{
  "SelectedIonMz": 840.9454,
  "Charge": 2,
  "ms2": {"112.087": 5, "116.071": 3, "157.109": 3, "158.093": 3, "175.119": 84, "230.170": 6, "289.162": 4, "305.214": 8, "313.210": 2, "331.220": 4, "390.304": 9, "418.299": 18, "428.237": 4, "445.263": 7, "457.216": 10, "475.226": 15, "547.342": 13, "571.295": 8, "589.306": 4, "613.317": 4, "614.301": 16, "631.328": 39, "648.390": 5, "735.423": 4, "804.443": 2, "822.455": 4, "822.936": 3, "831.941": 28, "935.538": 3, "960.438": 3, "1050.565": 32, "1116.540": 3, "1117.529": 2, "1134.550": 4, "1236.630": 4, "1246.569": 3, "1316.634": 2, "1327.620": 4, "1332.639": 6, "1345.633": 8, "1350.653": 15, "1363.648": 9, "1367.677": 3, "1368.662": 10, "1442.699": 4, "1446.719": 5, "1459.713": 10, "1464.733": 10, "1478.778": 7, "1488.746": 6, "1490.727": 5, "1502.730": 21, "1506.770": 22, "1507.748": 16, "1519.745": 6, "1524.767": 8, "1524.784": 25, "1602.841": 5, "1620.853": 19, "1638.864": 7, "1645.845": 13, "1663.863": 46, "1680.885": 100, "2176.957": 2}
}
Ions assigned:
mz,ion
175.119,y1
331.220,y2
445.263,y3
631.328,y5
1134.550,y10
418.299,b1
547.342,b2
648.390,b3
735.423,b4
822.455,b5
935.538,b6
1050.565,b7
1236.630,b9
1506.770,b11
157.109,y1-H2O
158.093,y1-NH3
313.210,y2-H2O
428.237,y3-NH3
613.317,y5-H2O
614.301,y5-NH3
1116.540,y10-H2O
1117.529,y10-NH3
1246.569,y11-NH3
804.443,b5-H2O
390.304,a1
1478.778,a11
831.941,prec-H2O++
1680.885,prec
457.216,internal GENR
112.087,Imm-R-NH3
305.214,whole tag
ID: [TMTpro]-IETSSLDGENRR (0.99)
Molecular formula: C62[13C]7H118N20[15N]2O26
Theoretical neutral mass: 1679.8763 Da
Matched intensity: 60%
Backbone bonds with an ion: 10 of 11
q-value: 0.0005
Source protein: Nidogen-2 (NID2, Q14112)
Position in protein: 1255-1266
Species: Homo sapiens
Precursor neutral mass: 1679.876 Da
Residues the ladder does not order: G8-E9

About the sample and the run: The sample under study is from Homo sapiens. Peptides were generated by digestion with trypsin. Analysis was carried out on Q Exactive HF-X. Processing: isotope clusters collapsed and converted to charge 1; other peaks left as measured.